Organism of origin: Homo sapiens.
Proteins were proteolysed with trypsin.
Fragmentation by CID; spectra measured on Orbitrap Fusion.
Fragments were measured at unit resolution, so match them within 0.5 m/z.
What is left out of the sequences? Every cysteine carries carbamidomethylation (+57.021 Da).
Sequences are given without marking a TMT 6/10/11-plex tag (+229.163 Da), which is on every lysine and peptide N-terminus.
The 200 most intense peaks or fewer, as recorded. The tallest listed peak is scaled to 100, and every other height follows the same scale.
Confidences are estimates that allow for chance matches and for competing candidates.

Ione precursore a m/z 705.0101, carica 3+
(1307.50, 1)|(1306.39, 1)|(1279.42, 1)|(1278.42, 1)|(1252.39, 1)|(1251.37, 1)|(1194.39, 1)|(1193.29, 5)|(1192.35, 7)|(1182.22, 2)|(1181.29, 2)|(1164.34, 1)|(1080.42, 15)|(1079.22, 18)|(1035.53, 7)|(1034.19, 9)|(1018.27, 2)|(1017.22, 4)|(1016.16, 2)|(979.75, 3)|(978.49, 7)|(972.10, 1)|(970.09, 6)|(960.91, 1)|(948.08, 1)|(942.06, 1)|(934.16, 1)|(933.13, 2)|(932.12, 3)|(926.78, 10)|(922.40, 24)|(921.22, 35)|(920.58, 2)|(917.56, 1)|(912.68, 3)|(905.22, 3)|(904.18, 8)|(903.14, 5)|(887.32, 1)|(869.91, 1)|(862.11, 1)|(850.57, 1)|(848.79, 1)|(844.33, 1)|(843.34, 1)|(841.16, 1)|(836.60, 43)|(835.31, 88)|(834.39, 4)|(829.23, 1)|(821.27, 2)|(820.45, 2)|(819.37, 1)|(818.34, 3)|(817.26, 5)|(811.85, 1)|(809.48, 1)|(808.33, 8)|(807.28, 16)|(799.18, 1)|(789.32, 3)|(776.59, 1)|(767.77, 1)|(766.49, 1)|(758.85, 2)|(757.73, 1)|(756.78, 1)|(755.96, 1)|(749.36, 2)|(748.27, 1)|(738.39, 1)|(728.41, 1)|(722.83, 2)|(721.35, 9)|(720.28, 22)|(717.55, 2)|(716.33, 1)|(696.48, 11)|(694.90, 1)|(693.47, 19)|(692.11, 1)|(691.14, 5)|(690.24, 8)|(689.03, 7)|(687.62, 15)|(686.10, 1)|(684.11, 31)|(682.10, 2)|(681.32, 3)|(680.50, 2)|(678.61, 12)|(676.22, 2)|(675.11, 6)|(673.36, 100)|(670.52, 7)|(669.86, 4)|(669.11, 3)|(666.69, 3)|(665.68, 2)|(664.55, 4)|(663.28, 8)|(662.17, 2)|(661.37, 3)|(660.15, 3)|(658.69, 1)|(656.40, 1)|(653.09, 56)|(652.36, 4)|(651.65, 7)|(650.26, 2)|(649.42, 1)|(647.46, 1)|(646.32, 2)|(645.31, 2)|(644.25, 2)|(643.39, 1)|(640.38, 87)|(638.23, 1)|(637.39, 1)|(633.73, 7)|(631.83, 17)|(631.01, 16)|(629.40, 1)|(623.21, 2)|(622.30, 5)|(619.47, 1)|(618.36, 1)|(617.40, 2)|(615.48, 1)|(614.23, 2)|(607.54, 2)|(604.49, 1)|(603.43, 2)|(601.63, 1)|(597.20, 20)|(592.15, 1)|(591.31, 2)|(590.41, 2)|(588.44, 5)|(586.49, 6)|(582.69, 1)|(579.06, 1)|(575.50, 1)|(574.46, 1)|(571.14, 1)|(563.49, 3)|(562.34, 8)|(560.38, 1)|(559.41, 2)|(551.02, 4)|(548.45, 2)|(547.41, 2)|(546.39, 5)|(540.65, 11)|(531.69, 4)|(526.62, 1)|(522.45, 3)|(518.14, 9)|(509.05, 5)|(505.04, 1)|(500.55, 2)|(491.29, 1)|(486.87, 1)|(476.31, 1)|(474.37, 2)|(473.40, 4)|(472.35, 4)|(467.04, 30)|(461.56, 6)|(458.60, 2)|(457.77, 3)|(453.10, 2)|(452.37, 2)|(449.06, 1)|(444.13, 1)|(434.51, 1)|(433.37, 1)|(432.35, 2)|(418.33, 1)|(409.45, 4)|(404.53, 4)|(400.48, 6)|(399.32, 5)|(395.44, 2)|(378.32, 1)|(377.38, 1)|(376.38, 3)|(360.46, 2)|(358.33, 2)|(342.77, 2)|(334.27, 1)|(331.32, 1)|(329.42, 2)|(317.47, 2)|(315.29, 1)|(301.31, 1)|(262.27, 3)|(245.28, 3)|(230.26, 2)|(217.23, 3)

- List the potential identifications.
  TTNSSDPFLNSGTYHSR (confidence 99%)

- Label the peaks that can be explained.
  562.34 is y4; 663.28 is y5; 807.28 is y7; 921.22 is y8; 591.31 is y10++; 835.31 is b6; 540.65 is b8++; 597.20 is b9++; 926.78 is b15++; 789.32 is y7-H2O; 817.26 is b6-H2O; 518.14 is y9++ or a3; 720.28 is y6 or b5; 563.49 is y4 M+1; 808.33 is y7 M+1; 922.40 is y8 M+1